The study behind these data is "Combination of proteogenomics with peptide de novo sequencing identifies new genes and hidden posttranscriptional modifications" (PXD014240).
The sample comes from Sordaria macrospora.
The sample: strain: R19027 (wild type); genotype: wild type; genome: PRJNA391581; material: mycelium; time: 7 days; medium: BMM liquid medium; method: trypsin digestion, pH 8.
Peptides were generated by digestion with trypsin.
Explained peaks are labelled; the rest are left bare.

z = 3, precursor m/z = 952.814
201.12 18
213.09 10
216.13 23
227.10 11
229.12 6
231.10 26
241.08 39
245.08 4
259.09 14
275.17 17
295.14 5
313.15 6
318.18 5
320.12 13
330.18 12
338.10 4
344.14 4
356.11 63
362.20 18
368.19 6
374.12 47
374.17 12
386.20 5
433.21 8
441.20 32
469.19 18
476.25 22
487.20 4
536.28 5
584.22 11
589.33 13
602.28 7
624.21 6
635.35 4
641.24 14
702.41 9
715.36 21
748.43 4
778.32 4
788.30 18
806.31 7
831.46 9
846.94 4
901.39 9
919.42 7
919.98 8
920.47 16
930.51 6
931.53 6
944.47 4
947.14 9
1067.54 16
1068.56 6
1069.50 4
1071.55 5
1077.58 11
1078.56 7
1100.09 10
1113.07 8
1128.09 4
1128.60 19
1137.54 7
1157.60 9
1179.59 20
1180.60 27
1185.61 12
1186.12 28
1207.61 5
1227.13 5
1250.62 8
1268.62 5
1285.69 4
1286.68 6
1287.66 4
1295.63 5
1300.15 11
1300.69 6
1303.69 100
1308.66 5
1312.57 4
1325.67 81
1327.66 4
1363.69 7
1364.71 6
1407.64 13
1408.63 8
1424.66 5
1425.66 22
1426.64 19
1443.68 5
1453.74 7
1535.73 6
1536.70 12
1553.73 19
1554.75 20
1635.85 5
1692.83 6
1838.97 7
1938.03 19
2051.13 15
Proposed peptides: not identified